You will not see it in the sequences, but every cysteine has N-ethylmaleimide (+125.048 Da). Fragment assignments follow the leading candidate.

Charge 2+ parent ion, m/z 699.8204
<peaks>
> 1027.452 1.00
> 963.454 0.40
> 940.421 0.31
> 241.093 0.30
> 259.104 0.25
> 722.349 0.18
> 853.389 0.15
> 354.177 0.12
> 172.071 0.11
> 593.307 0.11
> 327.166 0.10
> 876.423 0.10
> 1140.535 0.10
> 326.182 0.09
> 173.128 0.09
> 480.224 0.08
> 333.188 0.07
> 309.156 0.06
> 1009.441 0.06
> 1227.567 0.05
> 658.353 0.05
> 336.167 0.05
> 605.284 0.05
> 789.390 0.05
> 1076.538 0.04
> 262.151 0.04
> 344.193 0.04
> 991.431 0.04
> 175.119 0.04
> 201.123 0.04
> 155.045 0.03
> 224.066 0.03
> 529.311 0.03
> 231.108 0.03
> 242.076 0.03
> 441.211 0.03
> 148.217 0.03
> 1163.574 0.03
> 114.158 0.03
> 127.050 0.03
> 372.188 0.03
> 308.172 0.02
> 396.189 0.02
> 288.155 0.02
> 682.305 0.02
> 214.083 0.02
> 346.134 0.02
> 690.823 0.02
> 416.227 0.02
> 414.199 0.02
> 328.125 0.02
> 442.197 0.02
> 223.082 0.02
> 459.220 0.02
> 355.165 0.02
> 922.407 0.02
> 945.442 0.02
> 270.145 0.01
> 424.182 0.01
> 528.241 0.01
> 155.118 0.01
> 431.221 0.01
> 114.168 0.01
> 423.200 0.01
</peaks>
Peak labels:
175.12,y1
262.15,y2
333.19,y3
480.22,y4
593.31,y5
722.35,y6
853.39,y7
940.42,y8
1027.45,y9
1140.54,y10
1227.57,y11
172.07,b2
259.10,b3
372.19,b4
459.22,b5
416.23,y4-CH4SO
529.31,y5-CH4SO
658.35,y6-CH4SO
789.39,y7-CH4SO
876.42,y8-CH4SO
922.41,y8-H2O
963.45,y9-CH4SO
1009.44,y9-H2O
1076.54,y10-CH4SO
1163.57,y11-CH4SO
605.28,y11-H2O^2+
155.05,b2-NH3
241.09,b3-H2O
242.08,b3-NH3
354.18,b4-H2O
441.21,b5-H2O
442.20,b5-NH3
528.24,b6-H2O
231.11,a3
344.19,a4
431.22,a5
173.13,SI-CO internal
201.12,SI internal
270.15,SIS-H2O internal
288.16,SIS internal
Rank 1: GNSISSMELM[Oxidation]ASR
Reliability: high
Chemical formula: C54H95N17O22S2
Calculated mass: 1397.6279 Da
Share of listed intensity explained: 85%
Cleavages seen: 11 of 12
Observed mass: 1397.626 Da

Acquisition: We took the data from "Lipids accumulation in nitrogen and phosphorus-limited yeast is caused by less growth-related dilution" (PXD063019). Species listed for the study: Yarrowia lipolytica and Rhodotorula toruloides. Recorded for this sample: strain: IFO0880; material: cells; method: label-free data-dependent acquisition, Orbitrap Fusion Lumos. The proteins underwent trypsin digestion. Fragmentation = HCD.